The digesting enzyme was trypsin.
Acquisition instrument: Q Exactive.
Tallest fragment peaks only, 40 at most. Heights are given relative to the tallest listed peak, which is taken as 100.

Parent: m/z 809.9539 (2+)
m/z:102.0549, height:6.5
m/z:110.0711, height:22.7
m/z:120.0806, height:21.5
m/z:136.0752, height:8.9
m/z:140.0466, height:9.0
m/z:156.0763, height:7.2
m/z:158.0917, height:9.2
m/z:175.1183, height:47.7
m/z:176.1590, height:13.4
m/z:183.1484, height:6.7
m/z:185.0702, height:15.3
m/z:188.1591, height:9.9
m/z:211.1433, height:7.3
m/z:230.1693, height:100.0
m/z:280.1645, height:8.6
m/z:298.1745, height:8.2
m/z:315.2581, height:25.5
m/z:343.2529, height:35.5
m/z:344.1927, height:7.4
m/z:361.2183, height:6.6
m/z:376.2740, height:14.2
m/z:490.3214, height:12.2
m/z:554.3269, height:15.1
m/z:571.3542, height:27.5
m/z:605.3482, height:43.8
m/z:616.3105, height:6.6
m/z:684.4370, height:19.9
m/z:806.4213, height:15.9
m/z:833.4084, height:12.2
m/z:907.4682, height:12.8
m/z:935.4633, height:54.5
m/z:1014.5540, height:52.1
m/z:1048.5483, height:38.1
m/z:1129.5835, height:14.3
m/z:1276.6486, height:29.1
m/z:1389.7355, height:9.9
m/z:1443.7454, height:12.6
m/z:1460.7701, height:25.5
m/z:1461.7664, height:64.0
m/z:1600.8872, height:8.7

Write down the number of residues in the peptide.
12 residues.

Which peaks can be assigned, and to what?
- 230.1693: cleaved tag
- 935.4633: b6
- 1014.5540: y9
- 175.1183: y1
- 605.3482: b3
- 1048.5483: b7
- 343.2529: b1
- 1276.6486: y11
- 571.3542: y5
- 315.2581: a1
- 120.0806: F immonium
- 684.4370: y6
- 806.4213: b5
- 554.3269: y5-NH3
- 1129.5835: y10
- 907.4682: a6
- 490.3214: b2
- 158.0917: y1-NH3
- 280.1645: PLS-H2O internal
- 298.1745: PLS internal
- 344.1927: y3-NH3
- 211.1433: IP internal
- 183.1484: IP-CO internal
- 361.2183: y3
- 102.0549: E immonium

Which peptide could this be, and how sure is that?
#1 (tmt)-LFDSNEIPLSVR, confident, 99%

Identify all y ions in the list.
y1, y3, y5, y6, y9, y10 and y11.

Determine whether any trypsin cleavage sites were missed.
No, none.

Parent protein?
Serine/threonine-protein kinase TOR (NEMVEDRAFT_v1g162805, A7RU99), residues 1095 to 1106.